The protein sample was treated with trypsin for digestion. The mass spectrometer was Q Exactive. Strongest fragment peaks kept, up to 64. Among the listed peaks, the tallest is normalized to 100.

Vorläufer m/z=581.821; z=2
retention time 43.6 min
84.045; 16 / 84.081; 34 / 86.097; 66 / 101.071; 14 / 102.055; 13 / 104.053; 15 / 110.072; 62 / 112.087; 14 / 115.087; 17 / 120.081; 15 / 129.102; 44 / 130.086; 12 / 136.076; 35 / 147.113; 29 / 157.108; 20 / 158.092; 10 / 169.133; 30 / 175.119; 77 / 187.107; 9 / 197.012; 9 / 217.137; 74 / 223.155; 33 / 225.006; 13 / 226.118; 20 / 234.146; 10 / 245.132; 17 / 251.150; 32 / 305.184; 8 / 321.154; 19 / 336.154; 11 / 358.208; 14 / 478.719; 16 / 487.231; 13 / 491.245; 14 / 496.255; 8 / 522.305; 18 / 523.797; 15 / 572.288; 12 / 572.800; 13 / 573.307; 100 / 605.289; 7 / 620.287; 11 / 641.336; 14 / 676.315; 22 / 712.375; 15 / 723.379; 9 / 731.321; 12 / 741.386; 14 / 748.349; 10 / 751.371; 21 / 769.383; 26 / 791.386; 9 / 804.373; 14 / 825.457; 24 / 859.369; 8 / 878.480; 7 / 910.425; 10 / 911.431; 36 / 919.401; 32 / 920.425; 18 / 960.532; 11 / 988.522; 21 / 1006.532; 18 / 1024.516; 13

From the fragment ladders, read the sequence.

Precursor record: m/z 581.821 | charge 2+ | neutral mass 1161.627 Da.

y-ion series, C-terminus onward, starting at 19.018 (water plus a proton):
y1 175.119: +156.101 = R
y ion 522.305: +347.186 = a gap that this step does not resolve
y ion 878.480: +356.175 = a gap that this step does not resolve
y ion 1006.532: +128.052 = Q
MH+ exceeds the last y ion by 156.10, corresponding to R

The b ions, taken from the N-terminus, build up from a proton (1.007):
b ion 641.336: +640.329 = a gap that this step does not resolve
b ion 712.375: +71.039 = A
b ion 825.457: +113.082 = L/I
b ion 988.522: +163.065 = Y
Last b ion to whole peptide (MH+, less water): 156.10 = R

These steps get as far as RQ[356.175]ALYR, leaving the gaps open. Each L may be isoleucine.

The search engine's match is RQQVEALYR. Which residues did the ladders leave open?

356.175 Da is QVE, whose residues add up to 356.170.
Peptide mass: 1161.625 Da (calculated).

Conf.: very strong, 99%
Labelled peaks:
immonium E-H2O 84.045
immonium L/I 86.097
immonium Q 101.071
immonium E 102.055
immonium R-NH3 112.087
immonium Y 136.076
y1-H2O 157.108
y1-NH3 158.092
y1 175.119
y2-NH3 321.154
y4 522.305
precursor-NH3++ 573.307
b5 641.336
b6 712.375
b7 825.457
y7 878.480
a8 960.532
b8 988.522
y8 1006.532